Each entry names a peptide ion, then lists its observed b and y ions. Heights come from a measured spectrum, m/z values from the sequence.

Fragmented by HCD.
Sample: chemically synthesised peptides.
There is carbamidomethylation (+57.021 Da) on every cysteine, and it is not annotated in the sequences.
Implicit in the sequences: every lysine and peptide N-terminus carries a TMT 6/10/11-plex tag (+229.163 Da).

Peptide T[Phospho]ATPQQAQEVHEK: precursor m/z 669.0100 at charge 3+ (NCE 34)
321.692 559 y3²⁺
371.226 180 y4²⁺
376.276 420 y1
411.184 110 b1
435.748 60 y5²⁺
482.221 30 b2
499.777 50 y6²⁺
505.318 599 y2
535.296 70 y7²⁺
583.269 330 b3
599.325 20 y8²⁺
642.377 999 y3
711.881 170 y10²⁺
741.446 240 y4
750.856 20 b11²⁺
762.404 10 y11²⁺
797.923 20 y12²⁺
808.380 130 b5
815.377 10 b12²⁺
870.488 160 y5
936.439 70 b6
998.547 80 y6
1007.476 80 b7
1069.584 60 y7
1135.535 20 b8
1197.642 20 y8
1264.577 20 b9
1363.646 20 b10

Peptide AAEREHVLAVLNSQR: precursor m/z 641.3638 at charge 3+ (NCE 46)
175.119 999 y1
301.207 250 b1
303.178 100 y2
329.198 140 b4²⁺
372.244 250 b2
390.210 90 y3
393.719 70 b5²⁺
394.225 40 y7²⁺
462.248 380 b6²⁺
500.301 40 y9²⁺
501.287 270 b3
504.252 130 y4
511.783 390 b7²⁺
568.325 519 b8²⁺
568.830 270 y10²⁺
603.843 679 b9²⁺
617.337 130 y5
653.377 210 b10²⁺
711.402 50 y12²⁺
716.405 160 y6
787.442 280 y7
900.526 340 y8
923.490 60 b6
999.595 110 y9
1136.653 60 y10

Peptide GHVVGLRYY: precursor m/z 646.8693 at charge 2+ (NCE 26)
287.192 110 b1
340.208 90 b5²⁺
345.145 120 y2
424.251 250 b2
474.801 999 b7²⁺
523.319 330 b3
622.387 250 b4
671.351 280 y5
770.420 380 y6
792.493 130 b6
869.488 260 y7
1006.547 240 y8

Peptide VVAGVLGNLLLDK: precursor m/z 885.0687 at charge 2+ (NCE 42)
329.239 999 b1
376.276 949 y1
428.307 549 b2
491.303 220 y2
499.344 270 b3
556.366 500 b4
604.387 180 y3
655.434 310 b5
717.471 100 y4
768.518 110 b6
825.540 60 b7
830.555 50 y5
939.582 120 b8
944.598 20 y6
1001.619 70 y7
1052.667 70 b9
1114.703 40 y8
1165.751 30 b10
1270.793 30 y10
1341.830 30 y11
1393.862 10 b12
1440.899 20 y12

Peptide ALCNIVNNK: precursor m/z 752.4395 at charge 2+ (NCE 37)
301.207 849 b1
376.276 400 y1
414.291 460 b2
490.319 340 y2
574.322 340 b3
604.362 629 y3
688.365 999 b4
703.430 559 y4
801.449 679 b5
816.514 180 y5
900.517 440 b6
930.557 180 y6
1014.560 180 b7
1090.588 240 y7
1128.603 110 b8
1203.672 170 y8

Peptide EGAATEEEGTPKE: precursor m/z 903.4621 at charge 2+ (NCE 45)
359.213 400 b1
416.234 440 b2
445.245 90 y6²⁺
487.271 619 b3
505.318 110 y2
558.308 490 b4
602.371 999 y3
659.356 220 b5
703.419 70 y4
788.399 240 b6
917.441 190 b7
1018.525 90 y7
1046.484 140 b8
1103.505 80 b9

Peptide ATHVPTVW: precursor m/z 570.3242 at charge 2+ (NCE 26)
205.097 40 y1
304.166 90 y2
319.695 120 b4²⁺
368.221 40 b5²⁺
402.255 20 b2
418.745 260 b6²⁺
468.279 210 b7²⁺
502.266 370 y4
539.314 300 b3
601.334 30 y5
638.382 999 b4
836.483 40 b6
935.551 30 b7

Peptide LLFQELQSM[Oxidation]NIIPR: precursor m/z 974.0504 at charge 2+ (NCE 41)
175.119 160 y1
272.172 410 y2
343.254 999 b1
385.256 110 y3
456.338 639 b2
498.340 70 y4
603.407 320 b3
612.383 130 y5
731.465 280 b4
759.418 20 y6
846.450 10 y7
860.508 539 b5
973.592 250 b6
1101.651 120 b7
1188.683 40 b8

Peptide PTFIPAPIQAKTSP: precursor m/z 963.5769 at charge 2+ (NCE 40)
116.071 10 y1
327.223 10 b1
428.271 480 b2
575.339 999 b3
661.408 150 y4
688.423 539 b4
732.445 100 y5
785.476 20 b5
812.005 40 b11²⁺
856.513 100 b6
860.504 60 y6
862.529 20 b12²⁺
973.588 30 y7
1066.650 20 b8
1070.641 140 y8
1141.678 60 y9
1194.708 30 b9
1238.731 160 y10
1351.815 10 y11

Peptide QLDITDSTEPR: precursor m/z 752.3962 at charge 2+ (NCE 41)
175.119 300 y1
272.172 999 y2
358.229 380 b1
401.214 20 y3
471.313 100 b2
502.262 20 y4
586.340 589 b3
589.294 370 y5
699.424 130 b4
704.321 20 y6
800.472 50 b5
805.369 30 y7
915.498 150 b6
918.453 130 y8
1002.531 40 b7
1033.480 30 y9
1103.578 10 b8
1146.564 40 y10
1232.621 20 b9

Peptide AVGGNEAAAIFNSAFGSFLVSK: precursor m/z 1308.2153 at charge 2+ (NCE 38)
301.207 879 b1
376.276 569 y1
400.276 589 b2
457.297 210 b3
463.308 999 y2
514.319 160 b4
562.376 569 y3
628.362 330 b5
675.460 390 y4
757.404 629 b6
822.529 210 y5
828.441 549 b7
899.478 709 b8
909.561 140 y6
966.582 350 y7
970.516 859 b9
1083.600 380 b10
1113.651 200 y8
1184.688 110 y9
1230.668 110 b11
1271.720 160 y10
1344.711 60 b12
1385.763 90 y11
1431.743 30 b13
1502.780 20 b14
1532.831 80 y12
1645.915 30 y13